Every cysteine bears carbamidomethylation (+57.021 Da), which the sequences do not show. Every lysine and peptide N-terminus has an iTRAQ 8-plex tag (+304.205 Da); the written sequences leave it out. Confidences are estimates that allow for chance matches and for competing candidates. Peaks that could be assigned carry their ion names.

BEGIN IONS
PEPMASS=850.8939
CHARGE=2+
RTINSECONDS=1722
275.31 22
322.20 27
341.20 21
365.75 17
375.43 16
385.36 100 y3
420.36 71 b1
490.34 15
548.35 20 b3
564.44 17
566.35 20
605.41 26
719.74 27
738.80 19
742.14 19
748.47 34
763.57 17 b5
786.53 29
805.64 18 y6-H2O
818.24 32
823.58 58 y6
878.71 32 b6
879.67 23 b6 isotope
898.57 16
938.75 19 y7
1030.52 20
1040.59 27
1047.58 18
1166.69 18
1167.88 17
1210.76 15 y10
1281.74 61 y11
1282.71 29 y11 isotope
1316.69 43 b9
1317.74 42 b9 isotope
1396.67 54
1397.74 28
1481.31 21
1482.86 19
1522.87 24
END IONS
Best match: DAGSQDCYDIPR, firm, 98%
Modified residues: only the fixed ones; Molecular formula: C63[13C]7H109N20[15N]O26S; Calculated mass: 1699.7779 Da; Mass error: -2.7 ppm; Matched intensity: 48%; Backbone bonds with an ion: 6 of 11; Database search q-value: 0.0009; Precursor neutral mass: 1699.773 Da

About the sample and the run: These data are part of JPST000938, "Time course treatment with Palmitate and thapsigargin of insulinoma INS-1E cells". The sample under study is from Rattus rattus. Sample details: material: INS-1E insulinoma cells; strain: INS-1E. The peptides come from proteins digested with trypsin. Run on LTQ Orbitrap Velos, fragmented with CID. Fragment m/z values are accurate only to about 0.5.